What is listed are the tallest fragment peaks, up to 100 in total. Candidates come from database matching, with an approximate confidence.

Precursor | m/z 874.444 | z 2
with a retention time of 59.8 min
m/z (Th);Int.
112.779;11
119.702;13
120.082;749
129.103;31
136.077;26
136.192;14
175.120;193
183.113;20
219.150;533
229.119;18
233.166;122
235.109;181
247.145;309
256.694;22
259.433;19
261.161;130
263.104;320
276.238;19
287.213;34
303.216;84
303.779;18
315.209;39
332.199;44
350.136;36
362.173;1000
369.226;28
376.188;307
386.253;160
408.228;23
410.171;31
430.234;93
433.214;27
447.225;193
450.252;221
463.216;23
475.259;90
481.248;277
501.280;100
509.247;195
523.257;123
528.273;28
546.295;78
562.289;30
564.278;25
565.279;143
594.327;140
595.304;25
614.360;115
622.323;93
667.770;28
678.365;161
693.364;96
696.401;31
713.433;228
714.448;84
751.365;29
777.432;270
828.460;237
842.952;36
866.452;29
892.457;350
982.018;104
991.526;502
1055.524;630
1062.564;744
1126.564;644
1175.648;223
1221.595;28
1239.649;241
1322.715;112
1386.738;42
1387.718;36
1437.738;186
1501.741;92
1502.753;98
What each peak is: 175.12 y1+ +R, 303.22 y2+ +K, 450.25 y3+ +M[+15.9949], 565.28 y4+ +D, 678.37 y5+ +L, 777.43 y6+ +V, 892.46 y7+ +D, 1055.52 y8+ +Y, 1126.56 y9+ +A, 1239.65 y10+ +L, 1501.74 y12+ +DF, 247.15 b2+ +FV, 362.17 b3+ +D, 509.25 b4+ +F, 622.32 b5+ +L, 693.36 b6+ +A, 386.25 y3-CH4SO+, 501.28 y4-CH4SO+, 713.43 y6-CH4SO+, 828.46 y7-CH4SO+, 991.53 y8-CH4SO+, 1062.56 y9-CH4SO+, 1175.65 y10-CH4SO+, 1322.72 y11-CH4SO+, 1437.74 y12-CH4SO+, 219.15 a2+, 481.25 a4+, 229.12 internal LD, 233.17 internal FL-CO, 235.11 internal AY, 261.16 internal FL, 263.10 internal DF, 332.20 internal FLA, 350.14 internal AYD, 376.19 internal DFL, 447.23 internal DFLA, 475.26 internal VDFL, 120.08 imm(F), 136.08 imm(Y), 1502.75 y12+ isotope
Call: FVDFLAYDVLDM[+15.9949]KR
Certainty: firm, 99%
Competing matches: none
PTMs: oxidation on M12; Theoretical neutral mass: 1746.8651 Da; Explained intensity: 88%; Bonds covered: 12 of 13; From protein: Glutathione S-transferase Mu 5 (GSTM5, P46439); Measured neutral mass: 1746.873 Da; Order not shown by the fragments: F1-V2

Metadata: Species sampled: Homo sapiens. Which fragmentation method? HCD.